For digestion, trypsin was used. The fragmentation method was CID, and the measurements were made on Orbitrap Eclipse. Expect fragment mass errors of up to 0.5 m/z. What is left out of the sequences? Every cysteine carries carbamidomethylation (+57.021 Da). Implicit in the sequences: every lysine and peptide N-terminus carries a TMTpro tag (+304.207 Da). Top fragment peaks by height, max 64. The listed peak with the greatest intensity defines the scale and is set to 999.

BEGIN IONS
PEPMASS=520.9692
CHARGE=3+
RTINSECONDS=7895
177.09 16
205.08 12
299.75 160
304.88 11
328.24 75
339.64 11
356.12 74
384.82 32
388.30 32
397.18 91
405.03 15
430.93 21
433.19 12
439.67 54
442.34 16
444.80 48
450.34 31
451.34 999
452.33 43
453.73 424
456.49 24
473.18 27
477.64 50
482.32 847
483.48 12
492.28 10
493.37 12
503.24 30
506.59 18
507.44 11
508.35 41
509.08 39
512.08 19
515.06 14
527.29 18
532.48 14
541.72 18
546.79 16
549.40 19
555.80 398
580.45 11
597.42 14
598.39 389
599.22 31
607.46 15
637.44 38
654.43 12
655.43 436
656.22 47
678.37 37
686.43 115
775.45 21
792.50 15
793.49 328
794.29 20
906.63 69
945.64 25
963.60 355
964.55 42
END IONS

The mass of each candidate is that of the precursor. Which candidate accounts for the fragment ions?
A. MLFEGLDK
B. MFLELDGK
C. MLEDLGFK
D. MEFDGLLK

Selected: C, MLEDLGFK.

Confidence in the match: 0.99
Peak identities: y2++ = 299.75, y3++ = 328.24, y4++ = 384.82, b4-H2O++ = 388.30, b4++ = 397.18, b5-H2O++ = 444.80, y1 = 451.34, y1 isotope = 452.33, b5++ = 453.73, b6++ = 482.32, b7++ = 555.80, y2 = 598.39, y2 isotope = 599.22, y3-H2O = 637.44, y3 = 655.43, b3 = 678.37, b4-H2O = 775.45, b4 = 793.49, b4 isotope = 794.29, b5 = 906.63, b6 = 963.60, b6 isotope = 964.55